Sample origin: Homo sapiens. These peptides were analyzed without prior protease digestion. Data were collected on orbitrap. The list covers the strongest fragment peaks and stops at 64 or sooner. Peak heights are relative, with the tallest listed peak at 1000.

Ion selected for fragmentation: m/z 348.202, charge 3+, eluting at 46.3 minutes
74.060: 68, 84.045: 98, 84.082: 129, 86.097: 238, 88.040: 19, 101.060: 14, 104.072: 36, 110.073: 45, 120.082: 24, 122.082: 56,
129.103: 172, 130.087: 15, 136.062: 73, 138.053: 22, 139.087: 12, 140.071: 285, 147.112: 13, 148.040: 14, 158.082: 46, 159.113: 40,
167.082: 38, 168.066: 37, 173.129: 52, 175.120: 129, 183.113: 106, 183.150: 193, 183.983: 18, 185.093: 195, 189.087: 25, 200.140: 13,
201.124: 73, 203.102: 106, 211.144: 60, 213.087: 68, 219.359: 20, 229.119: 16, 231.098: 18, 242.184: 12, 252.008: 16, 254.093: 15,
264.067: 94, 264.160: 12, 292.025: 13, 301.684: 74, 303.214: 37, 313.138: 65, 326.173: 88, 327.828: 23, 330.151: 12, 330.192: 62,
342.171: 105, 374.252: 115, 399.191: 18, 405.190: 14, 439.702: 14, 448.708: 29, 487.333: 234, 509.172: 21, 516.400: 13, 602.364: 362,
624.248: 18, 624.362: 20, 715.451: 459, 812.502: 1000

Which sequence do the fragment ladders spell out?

The precursor ion (m/z 348.202, charge 3+) has a neutral mass of 1041.584 Da.

y series, reading in from the C-terminus, initial value water plus a proton (19.018):
y1 175.120: +156.102 = R
y2 303.214: +128.094 = K
y3 374.252: +71.038 = A
y4 487.333: +113.081 = L/I
y5 602.364: +115.031 = D
y6 715.451: +113.087 = L/I
y7 812.502: +97.051 = P
Intact peptide (MH+) less the final y ion: 230.09 = a gap that could be E + T, or M + V

Reading, N- to C-terminus: [gap 230.09]PLDLAKR (unresolved stretches are given as masses). Any L could be I.

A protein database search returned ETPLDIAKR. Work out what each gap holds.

- ET: calculated 230.090, observed 230.09
The peptide's calculated mass is 1041.582 Da.

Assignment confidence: secure
Peak annotations:
  74.060 Imm-T
  84.045 Imm-E-H2O
  84.082 Imm-K-NH3
  86.097 Imm-L/I
  88.040 Imm-D
  175.120 y1
  183.150 int. PL-CO
  200.140 int. AK
  201.124 int. LD-CO
  203.102 a2
  211.144 int. PL
  213.087 b2-H2O
  229.119 int. LD
  231.098 b2
  301.684 y5++
  303.214 y2
  326.173 int. PLD
  374.252 y3
  487.333 y4
  602.364 y5
  715.451 y6
  812.502 y7